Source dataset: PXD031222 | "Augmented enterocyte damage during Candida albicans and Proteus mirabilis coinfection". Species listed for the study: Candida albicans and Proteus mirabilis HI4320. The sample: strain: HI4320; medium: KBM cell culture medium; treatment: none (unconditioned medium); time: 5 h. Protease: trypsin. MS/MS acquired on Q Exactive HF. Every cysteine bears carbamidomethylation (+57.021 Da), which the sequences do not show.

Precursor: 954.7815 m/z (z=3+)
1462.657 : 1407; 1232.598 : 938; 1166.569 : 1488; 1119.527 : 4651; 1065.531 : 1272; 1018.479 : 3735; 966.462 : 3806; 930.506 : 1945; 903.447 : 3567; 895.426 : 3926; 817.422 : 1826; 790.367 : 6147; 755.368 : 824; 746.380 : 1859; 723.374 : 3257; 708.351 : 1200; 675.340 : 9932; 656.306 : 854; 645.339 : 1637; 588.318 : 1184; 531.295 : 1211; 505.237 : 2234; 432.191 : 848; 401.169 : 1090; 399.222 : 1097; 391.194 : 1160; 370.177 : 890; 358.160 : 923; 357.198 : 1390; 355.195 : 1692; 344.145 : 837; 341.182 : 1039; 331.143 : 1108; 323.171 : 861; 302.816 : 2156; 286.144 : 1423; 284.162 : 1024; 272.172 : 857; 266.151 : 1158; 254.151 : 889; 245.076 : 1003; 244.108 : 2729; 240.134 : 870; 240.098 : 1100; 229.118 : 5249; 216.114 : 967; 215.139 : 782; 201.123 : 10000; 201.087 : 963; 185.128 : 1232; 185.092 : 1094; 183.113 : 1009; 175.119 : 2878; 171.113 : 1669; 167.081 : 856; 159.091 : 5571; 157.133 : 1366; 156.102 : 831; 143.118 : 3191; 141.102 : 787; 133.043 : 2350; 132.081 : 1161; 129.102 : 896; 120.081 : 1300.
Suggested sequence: GICTLEDLAEQGIDDLTDIDGLNSER
Conf.: 0.99
Formula: C117H192N32O49S; Mass error: -0.3 ppm; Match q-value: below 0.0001; From protein: Transcription termination/antitermination protein NusA (nusA, B4F2B8); Position in protein: 459-484; Species: Proteus mirabilis
Annotation:
175.119	y1
391.194	y3
505.237	y4
675.340	y6
790.367	y7
903.447	y8
1018.479	y9
1119.527	y10
1462.657	y13
171.113	b2
331.143	b3
432.191	b4
656.306	b6-H2O
143.118	a2
344.145	internal IDD
358.160	internal LED
399.222	internal IDGL
401.169	internal GIDD
133.043	immonium C(cam)